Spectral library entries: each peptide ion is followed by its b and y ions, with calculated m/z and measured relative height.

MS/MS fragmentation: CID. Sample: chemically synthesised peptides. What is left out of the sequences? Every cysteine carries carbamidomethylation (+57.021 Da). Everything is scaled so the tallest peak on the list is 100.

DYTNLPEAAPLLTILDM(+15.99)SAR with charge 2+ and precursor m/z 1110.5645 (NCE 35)
333.188 1 y3
380.145 2 b3
480.223 7 y4
494.188 4 b4
595.250 13 y5
607.272 36 b5
623.347 3 y11^2
658.866 2 y12^2
694.384 1 y13^2
704.325 3 b6
708.334 21 y6
758.906 2 y14^2
807.432 19 y15^2
821.419 15 y7
833.368 5 b7
863.974 7 y16^2
904.405 14 b8
920.995 4 y17^2
922.466 41 y8
971.519 12 y18^2
975.442 88 b9
1035.550 15 y9
1072.495 8 b10
1148.634 2 y10
1185.579 6 b11
1245.687 100 y11
1298.663 13 b12
1316.724 31 y12
1387.761 11 y13
1399.710 7 b13
1512.794 7 b14
1516.804 11 y14
1613.857 85 y15
1625.879 16 b15
1726.941 1 y16
1740.905 3 b16
1840.984 1 y17
1887.941 1 b17
1942.031 1 y18
1974.973 1 b18

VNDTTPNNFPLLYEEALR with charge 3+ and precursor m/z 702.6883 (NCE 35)
214.119 1 b2
244.645 1 y4^2
288.203 18 y2
309.166 1 y5^2
329.146 1 b3
359.240 12 y3
390.698 16 y6^2
430.193 1 b4
447.240 11 y7^2
488.283 27 y4
503.782 1 y8^2
531.241 13 b5
552.308 73 y9^2
617.325 45 y5
625.843 17 y10^2
628.294 3 b6
742.337 2 b7
780.389 100 y6
788.412 59 y13^2
893.473 30 y7
946.973 2 y16^2
1003.448 6 b9
1003.995 6 y17^2
1006.557 9 y8
1103.609 41 y9
1213.585 2 b11
1250.678 1 y10
1326.669 2 b12
1364.721 1 y11

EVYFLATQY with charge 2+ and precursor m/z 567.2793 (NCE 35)
182.081 30 y1
229.118 2 b2
310.140 21 y2
392.182 3 b3
411.187 84 y3
482.225 48 y4
539.250 59 b4
595.309 16 y5
652.334 36 b5
723.371 100 b6
742.377 7 y6
824.419 17 b7
905.440 4 y7
952.477 49 b8

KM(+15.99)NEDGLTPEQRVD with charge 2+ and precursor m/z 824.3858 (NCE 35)
233.113 1 y2
276.138 1 b2
389.214 3 y3
390.181 1 b3
453.205 1 b8^2
479.254 1 y8^2
517.273 25 y4
519.223 2 b4
565.278 1 y10^2
566.253 1 b10^2
630.282 1 b11^2
634.250 44 b5
646.315 19 y5
686.821 1 y12^2
691.272 11 b6
708.333 12 b12^2
743.368 100 y6
757.867 45 b13^2
760.338 20 y13^2
804.356 11 b7

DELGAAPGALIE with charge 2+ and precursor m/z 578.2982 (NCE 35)
245.077 8 b2
261.145 5 y2
358.161 3 b3
374.229 5 y3
415.182 2 b4
445.266 1 y4
486.219 56 b5
502.287 1 y5
557.257 47 b6
599.340 67 y6
654.309 1 b7
670.377 100 y7
711.331 1 b8
741.414 2 y8
782.368 5 b9
798.436 5 y9
895.452 10 b10
911.520 5 y10
1008.536 19 b11
1040.562 1 y11

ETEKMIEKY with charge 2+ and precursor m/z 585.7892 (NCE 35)
182.081 29 y1
231.098 6 b2
310.141 79 b5^2
310.176 79 y2
342.175 10 y5^2
360.140 4 b3
406.223 18 y6^2
439.219 43 y3
470.744 30 y7^2
488.235 7 b4
495.252 85 b8^2
521.268 74 y8^2
552.303 36 y4
619.276 9 b5
683.343 58 y5
732.360 40 b6
811.438 39 y6
861.402 100 b7
940.481 25 y7
989.497 41 b8
1041.529 1 y8

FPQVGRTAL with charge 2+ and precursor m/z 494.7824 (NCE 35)
203.139 1 y2
245.128 8 b2
259.158 1 y5^2
304.187 1 y3
343.193 1 b6^2
372.722 13 y7^2
373.187 13 b3
393.716 2 b7^2
421.248 100 y8^2
429.235 23 b8^2
460.288 2 y4
472.255 17 b4
517.309 34 y5
529.277 1 b5
616.378 26 y6
685.378 2 b6
744.436 33 y7
786.426 2 b7
841.489 3 y8
857.463 3 b8

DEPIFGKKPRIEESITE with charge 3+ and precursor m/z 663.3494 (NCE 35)
245.077 2 b2
249.108 10 y2
342.130 1 b3
362.192 1 y3
394.203 1 b7^2
449.224 1 y4
455.214 1 b4
458.250 1 b8^2
537.277 1 y9^2
578.267 1 y5
584.827 1 b10^2
601.325 1 y10^2
602.282 1 b5
641.369 1 b11^2
693.883 1 y12^2
705.891 1 b12^2
707.309 1 y6
767.417 3 y13^2
770.412 2 b13^2
787.398 1 b7
813.928 7 b14^2
820.393 1 y7
823.959 1 y14^2
870.470 100 b15^2
872.486 20 y15^2
915.493 1 b8
920.994 65 b16^2
976.495 1 y8
1012.546 1 b9
1073.547 1 y9
1168.647 1 b10
1201.642 1 y10
1386.759 1 y12
1646.911 1 y14

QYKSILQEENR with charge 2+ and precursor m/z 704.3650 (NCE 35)
289.162 34 y2
292.129 4 b2
367.216 2 b6^2
418.204 20 y3
420.224 2 b3
431.245 2 b7^2
451.241 2 y7^2
507.256 8 b4
547.247 29 y4
558.804 43 y9^2
560.288 2 b9^2
617.309 100 b10^2
620.340 12 b5
640.336 54 y10^2
675.306 62 y5
733.424 9 b6
788.390 67 y6
861.483 5 b7
901.474 34 y7
988.506 86 y8
990.525 6 b8
1116.601 34 y9
1119.568 8 b9
1233.611 3 b10
1279.664 1 y10

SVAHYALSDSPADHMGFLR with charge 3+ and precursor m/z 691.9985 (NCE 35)
218.139 1 y3^2
258.145 2 b3
288.203 2 y2
315.156 1 b6^2
380.700 12 y6^2
395.204 11 b4
415.214 1 b8^2
435.271 3 y3
438.213 4 y7^2
472.727 1 b9^2
473.732 4 y8^2
492.293 21 y4
516.243 2 b10^2
522.258 31 y9^2
558.267 22 b5
564.770 3 b11^2
565.774 100 y10^2
600.288 8 b12^2
623.288 21 y11^2
623.333 21 y5
629.304 10 b6
657.802 11 b13^2
666.804 50 y12^2
723.346 25 y13^2
726.331 12 b14^2
742.388 14 b7
758.864 63 y14^2
760.392 27 y6
791.851 8 b15^2
820.362 3 b16^2
829.420 5 b8
840.396 78 y15^2
875.419 12 y7
893.896 2 b17^2
908.925 23 y16^2
944.444 79 y17^2
944.447 79 b9
946.456 11 y8
950.438 5 b18^2
1031.479 10 b10
1043.509 12 y9
1128.532 1 b11
1130.541 5 y10
1199.569 2 b12
1245.568 1 y11
1314.596 4 b13
1332.600 5 y12
1516.721 1 y14
1679.785 1 y15

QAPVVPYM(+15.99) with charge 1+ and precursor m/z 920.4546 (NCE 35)
297.156 1 b3
329.117 5 y2
396.224 1 b4
426.169 100 y3
495.293 27 b5
525.238 14 y4
592.345 1 b6
624.306 1 y5
721.359 52 y6
755.409 6 b7
792.396 1 y7